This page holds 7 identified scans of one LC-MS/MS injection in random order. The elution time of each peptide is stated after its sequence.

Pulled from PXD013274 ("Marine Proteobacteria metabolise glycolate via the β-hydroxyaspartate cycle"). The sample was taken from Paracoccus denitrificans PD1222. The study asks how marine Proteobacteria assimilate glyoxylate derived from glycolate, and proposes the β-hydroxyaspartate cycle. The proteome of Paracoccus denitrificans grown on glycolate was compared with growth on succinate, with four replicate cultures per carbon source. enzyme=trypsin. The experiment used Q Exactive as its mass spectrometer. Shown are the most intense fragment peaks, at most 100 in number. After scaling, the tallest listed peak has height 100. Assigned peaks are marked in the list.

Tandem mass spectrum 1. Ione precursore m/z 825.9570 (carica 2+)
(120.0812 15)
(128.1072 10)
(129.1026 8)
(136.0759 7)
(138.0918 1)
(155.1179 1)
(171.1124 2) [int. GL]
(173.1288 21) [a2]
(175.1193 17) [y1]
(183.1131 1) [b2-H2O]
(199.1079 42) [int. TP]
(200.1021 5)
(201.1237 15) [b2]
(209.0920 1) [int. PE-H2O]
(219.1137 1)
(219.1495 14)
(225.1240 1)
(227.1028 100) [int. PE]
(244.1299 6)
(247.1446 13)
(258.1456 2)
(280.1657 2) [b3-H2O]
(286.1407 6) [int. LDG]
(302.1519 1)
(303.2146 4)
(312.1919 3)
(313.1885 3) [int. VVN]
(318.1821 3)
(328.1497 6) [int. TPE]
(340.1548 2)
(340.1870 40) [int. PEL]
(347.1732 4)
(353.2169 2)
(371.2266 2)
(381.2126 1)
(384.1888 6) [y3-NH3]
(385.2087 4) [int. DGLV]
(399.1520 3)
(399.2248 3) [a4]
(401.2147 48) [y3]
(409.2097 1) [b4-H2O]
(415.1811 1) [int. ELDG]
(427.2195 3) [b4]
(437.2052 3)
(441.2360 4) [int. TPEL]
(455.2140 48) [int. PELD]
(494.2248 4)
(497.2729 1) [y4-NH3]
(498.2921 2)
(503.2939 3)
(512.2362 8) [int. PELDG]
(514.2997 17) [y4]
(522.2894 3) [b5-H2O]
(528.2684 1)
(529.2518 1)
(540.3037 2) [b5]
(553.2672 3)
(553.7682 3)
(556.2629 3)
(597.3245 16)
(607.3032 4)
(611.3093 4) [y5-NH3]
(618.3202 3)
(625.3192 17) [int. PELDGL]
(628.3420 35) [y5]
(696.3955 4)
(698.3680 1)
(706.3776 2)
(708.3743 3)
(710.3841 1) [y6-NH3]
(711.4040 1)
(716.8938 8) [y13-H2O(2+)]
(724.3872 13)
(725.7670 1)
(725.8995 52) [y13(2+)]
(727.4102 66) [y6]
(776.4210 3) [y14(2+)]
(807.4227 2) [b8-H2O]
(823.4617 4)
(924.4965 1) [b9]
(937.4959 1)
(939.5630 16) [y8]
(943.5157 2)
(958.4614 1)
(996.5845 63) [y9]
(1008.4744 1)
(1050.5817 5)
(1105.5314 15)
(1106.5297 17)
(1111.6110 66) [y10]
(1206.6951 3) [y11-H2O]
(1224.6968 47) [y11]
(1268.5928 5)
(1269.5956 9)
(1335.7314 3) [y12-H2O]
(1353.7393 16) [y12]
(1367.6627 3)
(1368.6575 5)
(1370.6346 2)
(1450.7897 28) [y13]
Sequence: VTPELDGLVVNLPER
Probability correct: 99%
Probably co-isolated: VFAQLGMTTGVVYPFQDDAEKR (3+, m/z 824.75): b2 at 247.1446; y2 at 303.2146; b3 at 318.1821; y4 at 503.2939; y5 at 618.3202; y8 at 1008.4744; y9 at 1105.5314; y10 at 1268.5928; y11 at 1367.6627
RT (min): 92.5

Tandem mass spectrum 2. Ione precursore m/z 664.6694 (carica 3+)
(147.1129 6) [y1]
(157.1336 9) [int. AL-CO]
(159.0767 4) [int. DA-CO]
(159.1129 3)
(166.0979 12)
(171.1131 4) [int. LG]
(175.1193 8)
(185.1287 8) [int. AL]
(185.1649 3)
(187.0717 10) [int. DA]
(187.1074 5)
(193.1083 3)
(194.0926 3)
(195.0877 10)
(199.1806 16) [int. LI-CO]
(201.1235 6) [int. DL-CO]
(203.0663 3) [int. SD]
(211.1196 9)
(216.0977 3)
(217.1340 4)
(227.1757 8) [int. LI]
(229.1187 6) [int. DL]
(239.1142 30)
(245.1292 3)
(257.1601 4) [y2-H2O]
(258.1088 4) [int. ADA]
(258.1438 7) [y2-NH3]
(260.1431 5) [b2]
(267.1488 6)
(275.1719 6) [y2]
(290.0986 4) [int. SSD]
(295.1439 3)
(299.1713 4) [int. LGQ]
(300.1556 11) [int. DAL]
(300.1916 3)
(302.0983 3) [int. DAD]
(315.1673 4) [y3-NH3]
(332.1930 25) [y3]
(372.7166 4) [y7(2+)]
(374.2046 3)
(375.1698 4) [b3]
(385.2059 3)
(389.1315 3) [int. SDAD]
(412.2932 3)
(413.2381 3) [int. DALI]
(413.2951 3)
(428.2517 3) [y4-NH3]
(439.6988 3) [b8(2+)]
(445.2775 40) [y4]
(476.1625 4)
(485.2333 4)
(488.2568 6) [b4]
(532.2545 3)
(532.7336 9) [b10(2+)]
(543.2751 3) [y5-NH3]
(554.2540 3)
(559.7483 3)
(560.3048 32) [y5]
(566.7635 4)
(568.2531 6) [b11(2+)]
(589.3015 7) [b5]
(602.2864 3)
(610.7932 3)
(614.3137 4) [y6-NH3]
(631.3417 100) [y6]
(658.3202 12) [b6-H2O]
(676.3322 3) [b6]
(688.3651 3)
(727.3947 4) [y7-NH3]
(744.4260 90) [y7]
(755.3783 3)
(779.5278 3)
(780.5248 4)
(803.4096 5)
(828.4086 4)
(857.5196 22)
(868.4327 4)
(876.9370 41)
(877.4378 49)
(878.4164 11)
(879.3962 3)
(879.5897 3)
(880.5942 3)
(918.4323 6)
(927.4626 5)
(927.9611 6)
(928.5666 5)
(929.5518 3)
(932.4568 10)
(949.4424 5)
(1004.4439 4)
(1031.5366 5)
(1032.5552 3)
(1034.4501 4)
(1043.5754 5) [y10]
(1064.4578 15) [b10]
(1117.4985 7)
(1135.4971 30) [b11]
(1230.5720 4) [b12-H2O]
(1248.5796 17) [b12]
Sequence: MKDLTSSDADALIADLGQK
Probability correct: 99%
RT (min): 82.8

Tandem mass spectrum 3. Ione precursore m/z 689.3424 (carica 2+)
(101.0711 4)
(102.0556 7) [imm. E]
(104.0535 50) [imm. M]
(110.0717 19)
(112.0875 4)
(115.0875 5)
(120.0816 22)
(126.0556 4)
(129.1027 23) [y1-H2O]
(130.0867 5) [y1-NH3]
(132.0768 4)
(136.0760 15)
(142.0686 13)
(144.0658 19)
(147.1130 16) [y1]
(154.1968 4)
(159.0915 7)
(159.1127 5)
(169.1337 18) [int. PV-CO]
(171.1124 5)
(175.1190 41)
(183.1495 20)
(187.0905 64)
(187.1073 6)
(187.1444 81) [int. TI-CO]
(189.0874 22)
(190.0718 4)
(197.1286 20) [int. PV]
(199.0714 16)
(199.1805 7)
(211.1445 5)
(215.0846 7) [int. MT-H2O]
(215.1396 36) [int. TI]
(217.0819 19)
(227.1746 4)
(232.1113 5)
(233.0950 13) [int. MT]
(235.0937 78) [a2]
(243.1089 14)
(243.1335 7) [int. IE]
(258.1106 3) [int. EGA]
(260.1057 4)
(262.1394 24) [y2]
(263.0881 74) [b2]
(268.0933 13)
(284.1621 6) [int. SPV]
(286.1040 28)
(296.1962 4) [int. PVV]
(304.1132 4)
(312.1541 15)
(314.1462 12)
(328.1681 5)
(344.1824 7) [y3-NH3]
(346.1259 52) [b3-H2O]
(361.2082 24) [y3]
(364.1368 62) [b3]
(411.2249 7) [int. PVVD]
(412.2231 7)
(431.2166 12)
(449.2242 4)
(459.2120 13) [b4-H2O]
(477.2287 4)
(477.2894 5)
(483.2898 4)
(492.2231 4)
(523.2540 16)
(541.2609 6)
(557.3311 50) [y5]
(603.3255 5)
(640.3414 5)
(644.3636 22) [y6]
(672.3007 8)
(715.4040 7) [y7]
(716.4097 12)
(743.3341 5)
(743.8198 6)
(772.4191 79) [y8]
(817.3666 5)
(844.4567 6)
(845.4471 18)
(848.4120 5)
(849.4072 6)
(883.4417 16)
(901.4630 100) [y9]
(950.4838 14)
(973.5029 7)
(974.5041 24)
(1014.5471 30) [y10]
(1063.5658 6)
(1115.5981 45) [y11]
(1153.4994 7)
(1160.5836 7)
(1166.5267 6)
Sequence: MMTIEGASPVVDK
Probability correct: 99%
RT (min): 54.9

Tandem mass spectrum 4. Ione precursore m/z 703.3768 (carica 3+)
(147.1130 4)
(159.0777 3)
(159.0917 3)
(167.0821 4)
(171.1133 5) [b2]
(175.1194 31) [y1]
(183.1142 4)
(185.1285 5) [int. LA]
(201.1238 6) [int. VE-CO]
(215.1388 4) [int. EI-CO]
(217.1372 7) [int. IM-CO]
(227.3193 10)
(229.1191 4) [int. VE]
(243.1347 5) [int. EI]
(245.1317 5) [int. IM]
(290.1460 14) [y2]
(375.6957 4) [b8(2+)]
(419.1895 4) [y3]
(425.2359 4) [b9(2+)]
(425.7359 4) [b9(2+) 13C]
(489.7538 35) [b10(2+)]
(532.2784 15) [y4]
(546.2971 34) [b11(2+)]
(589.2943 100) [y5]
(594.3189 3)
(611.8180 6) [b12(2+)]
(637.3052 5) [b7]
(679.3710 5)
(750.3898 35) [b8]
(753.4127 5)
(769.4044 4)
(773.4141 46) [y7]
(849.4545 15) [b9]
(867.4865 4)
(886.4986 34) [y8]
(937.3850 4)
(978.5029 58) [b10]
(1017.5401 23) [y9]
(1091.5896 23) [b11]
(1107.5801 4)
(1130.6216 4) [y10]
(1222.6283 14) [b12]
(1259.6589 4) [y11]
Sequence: AVAHGSNLVEIMLALGLEDR
Probability correct: 99%
RT (min): 131.0

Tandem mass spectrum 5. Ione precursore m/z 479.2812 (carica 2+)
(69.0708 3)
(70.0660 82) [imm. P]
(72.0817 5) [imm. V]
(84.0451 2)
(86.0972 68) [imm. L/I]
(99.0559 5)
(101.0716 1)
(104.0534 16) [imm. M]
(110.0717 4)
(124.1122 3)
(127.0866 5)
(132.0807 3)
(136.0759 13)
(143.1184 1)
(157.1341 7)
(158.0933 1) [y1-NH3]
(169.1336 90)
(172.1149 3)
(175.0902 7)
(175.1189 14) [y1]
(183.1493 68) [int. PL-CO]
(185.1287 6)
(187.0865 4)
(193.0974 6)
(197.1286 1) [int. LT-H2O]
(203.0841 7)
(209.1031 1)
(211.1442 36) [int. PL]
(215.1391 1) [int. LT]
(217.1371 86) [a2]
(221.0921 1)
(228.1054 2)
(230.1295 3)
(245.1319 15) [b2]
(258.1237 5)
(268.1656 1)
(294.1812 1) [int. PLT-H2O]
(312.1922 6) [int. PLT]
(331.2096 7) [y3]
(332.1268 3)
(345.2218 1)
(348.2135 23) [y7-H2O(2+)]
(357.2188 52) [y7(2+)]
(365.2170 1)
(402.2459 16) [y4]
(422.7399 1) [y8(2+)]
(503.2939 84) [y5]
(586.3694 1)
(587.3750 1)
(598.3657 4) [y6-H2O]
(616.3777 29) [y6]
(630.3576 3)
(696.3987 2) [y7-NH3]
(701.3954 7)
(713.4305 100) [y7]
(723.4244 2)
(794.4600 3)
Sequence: LMPLTAGVR
Probability correct: 99%
RT (min): 52.9

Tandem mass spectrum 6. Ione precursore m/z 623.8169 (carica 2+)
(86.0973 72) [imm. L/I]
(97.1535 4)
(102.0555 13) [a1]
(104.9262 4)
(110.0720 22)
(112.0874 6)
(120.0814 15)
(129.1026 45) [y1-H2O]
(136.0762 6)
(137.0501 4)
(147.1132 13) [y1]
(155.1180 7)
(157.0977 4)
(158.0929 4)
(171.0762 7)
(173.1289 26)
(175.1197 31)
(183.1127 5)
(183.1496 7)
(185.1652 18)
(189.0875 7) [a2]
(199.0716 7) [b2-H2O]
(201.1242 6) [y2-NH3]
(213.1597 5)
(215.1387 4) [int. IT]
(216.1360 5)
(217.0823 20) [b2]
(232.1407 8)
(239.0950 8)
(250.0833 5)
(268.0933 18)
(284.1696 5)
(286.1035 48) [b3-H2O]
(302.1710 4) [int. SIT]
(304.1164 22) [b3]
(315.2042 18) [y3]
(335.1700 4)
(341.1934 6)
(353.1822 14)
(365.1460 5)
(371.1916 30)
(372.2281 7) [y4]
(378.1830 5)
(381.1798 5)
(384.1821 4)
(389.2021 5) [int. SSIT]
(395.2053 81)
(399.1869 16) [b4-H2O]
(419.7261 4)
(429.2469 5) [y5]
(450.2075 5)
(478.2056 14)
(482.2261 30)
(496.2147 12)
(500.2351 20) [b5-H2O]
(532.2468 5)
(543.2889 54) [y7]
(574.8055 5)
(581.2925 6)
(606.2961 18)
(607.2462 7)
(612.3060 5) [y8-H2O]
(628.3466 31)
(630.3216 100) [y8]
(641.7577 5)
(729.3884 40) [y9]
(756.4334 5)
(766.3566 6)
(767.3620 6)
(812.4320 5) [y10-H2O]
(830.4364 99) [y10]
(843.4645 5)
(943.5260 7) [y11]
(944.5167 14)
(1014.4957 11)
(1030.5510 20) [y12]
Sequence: ESSITVSGGGGPAK
Probability correct: 99%
Probably co-isolated: VGFTSKPVQER (2+, m/z 624.34): b2 at 157.0977; y1 at 175.1197; y5 at 628.3466; y6 at 756.4334; y7 at 843.4645; b9 at 944.5167
RT (min): 20.3

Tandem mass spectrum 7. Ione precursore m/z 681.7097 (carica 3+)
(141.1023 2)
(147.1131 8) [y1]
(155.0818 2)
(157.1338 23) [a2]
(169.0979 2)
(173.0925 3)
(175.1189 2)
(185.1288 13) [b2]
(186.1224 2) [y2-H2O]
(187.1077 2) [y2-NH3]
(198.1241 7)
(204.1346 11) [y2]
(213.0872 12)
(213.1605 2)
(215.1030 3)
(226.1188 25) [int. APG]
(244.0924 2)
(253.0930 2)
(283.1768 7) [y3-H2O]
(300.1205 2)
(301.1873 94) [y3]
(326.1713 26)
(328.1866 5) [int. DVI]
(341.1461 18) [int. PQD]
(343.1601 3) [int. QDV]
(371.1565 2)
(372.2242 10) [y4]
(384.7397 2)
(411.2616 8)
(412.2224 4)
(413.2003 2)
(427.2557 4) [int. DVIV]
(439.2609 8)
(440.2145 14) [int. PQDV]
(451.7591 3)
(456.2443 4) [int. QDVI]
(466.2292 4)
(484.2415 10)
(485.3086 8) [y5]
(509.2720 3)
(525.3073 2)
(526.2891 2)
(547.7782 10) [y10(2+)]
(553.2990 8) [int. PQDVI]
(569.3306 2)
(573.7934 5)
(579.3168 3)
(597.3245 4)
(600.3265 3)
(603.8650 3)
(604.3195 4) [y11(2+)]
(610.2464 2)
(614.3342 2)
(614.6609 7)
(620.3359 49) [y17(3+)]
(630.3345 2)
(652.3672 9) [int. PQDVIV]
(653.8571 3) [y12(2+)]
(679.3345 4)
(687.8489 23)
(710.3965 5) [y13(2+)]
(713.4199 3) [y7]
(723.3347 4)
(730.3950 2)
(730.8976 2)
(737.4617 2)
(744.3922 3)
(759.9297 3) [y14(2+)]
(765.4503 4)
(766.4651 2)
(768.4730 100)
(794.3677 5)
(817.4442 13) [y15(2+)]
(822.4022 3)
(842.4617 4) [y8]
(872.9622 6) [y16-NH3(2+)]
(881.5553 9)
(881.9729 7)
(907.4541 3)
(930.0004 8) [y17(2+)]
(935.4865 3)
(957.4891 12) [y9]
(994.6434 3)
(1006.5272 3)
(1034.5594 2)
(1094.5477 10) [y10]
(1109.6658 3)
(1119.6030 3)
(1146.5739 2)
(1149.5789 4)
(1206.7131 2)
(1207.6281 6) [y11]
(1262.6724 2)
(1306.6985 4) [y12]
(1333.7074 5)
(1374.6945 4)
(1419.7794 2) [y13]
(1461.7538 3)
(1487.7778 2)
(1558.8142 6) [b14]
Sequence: LAPQDVIVLHDELDLAPGK
Probability correct: 99%
RT (min): 91.9